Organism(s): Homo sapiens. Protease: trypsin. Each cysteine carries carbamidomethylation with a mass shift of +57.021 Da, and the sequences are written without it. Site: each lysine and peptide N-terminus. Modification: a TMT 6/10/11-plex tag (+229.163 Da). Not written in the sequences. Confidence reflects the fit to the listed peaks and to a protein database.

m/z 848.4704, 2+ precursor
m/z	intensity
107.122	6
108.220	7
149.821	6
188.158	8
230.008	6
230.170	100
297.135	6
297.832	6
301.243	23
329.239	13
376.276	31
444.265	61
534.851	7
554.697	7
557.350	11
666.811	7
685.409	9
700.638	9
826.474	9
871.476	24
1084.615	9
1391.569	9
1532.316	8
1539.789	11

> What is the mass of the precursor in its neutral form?
1694.926 Da, from (m/z − 1.00728) × 2.

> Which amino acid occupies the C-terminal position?
Lysine, i.e. K.

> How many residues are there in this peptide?
Residues: 11.

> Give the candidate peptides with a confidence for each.
VDLQADYNTAK
Est. probability: 0.99
Also possible: none

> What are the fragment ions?
y1 +K 376.276 | b1 +V 329.239 | b2 +D 444.265 | b3 +L 557.350 | b4 +Q 685.409 | b6 +AD 871.476 | a1 301.243 | intact tag 230.170

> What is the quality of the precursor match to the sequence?
We calculate m/z 848.4695, so the error is +1.0 ppm.

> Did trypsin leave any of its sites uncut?
Zero missed sites.

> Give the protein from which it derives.
Inhibitor of nuclear factor kappa-B kinase subunit epsilon (IKBKE, Q14164), residues 406 to 416.